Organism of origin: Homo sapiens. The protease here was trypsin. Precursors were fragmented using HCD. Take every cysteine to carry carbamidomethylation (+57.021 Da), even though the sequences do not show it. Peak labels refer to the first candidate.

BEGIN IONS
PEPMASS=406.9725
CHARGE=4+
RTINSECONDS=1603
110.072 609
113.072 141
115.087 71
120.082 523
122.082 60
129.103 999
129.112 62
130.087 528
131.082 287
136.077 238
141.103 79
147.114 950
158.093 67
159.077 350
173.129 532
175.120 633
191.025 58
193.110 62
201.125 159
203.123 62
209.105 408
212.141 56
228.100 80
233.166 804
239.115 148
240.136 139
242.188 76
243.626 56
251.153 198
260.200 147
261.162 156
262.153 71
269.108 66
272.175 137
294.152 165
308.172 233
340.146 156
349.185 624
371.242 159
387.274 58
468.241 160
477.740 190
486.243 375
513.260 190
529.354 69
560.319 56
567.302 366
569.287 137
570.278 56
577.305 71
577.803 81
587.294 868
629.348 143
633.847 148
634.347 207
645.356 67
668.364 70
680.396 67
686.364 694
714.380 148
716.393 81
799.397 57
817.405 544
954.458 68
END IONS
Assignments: 175.120 (y_1); 262.153 (y_2); 349.185 (y_3); 486.243 (y_4); 243.626 (y_4++); 587.294 (y_5); 294.152 (y_5++); 686.364 (y_6); 817.405 (y_7); 954.458 (y_8); 477.740 (y_8++); 513.260 (y_9++); 577.305 (y_10++); 633.847 (y_11++); 159.077 (b_2); 158.093 (y_1-NH3); 468.241 (y_4-H2O); 569.287 (y_5-H2O); 668.364 (y_6-H2O); 799.397 (y_7-H2O); 228.100 (b_3-H2O); 131.082 (a_2); 173.129 (int. SI-CO); 201.125 (int. SI); 209.105 (int. AH); 239.115 (int. TH); 242.188 (int. LK); 269.108 (int. HM); 340.146 (int. AHM); 110.072 (H immonium); 577.803 (y_10++ M+1); 634.347 (y_11++ M+1)
Candidates, best first:
  TGSILKAHMVTHSSR	0.99
Modified residues: none
Molecular formula: C68H117N23O21S
Calculated monoisotopic mass: 1623.8515 Da